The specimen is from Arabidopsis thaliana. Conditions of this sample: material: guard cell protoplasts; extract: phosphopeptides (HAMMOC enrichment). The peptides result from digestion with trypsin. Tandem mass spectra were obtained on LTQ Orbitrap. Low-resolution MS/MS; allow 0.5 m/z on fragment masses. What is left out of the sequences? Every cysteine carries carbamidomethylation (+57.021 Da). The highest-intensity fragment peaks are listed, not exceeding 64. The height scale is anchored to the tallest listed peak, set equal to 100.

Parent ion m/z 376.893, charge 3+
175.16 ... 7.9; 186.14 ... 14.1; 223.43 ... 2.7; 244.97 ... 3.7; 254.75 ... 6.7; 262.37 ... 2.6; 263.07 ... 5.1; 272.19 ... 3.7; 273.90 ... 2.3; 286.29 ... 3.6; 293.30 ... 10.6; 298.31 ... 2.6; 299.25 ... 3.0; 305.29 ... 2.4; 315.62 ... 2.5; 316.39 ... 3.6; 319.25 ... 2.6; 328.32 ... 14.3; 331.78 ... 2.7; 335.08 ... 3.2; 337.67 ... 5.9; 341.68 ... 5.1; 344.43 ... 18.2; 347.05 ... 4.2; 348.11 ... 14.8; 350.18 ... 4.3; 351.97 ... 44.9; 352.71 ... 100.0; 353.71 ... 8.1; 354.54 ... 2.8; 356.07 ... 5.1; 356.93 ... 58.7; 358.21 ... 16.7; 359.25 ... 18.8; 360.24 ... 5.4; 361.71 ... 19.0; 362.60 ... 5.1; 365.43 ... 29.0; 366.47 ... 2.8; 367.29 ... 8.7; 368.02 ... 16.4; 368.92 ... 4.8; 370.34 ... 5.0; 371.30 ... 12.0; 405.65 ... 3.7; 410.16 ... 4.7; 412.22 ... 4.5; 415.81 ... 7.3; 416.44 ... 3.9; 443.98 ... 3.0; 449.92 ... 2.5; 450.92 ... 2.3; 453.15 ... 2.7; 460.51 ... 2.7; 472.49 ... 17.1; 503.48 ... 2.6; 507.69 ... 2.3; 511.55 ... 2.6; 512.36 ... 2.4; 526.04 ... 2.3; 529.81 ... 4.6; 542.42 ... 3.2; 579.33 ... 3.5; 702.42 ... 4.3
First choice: ANLKPPHPVR, 99%
PTMs: none
Calculated monoisotopic mass: 1127.6564 Da
Share of listed intensity explained: 17%
Bond coverage: 5 of 9
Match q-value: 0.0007
Protein match: glucose-6-phosphate 1-epimerase (At4g23730, A0A1P8B8W1)
Location: 64-73
Species: Arabidopsis thaliana
Neutral mass: 1127.657 Da
Identified fragments: {"175.16": "y1", "371.30": "y3", "702.42": "y6", "351.97": "y6²⁺", "472.49": "y8²⁺", "186.14": "b2", "299.25": "b3"}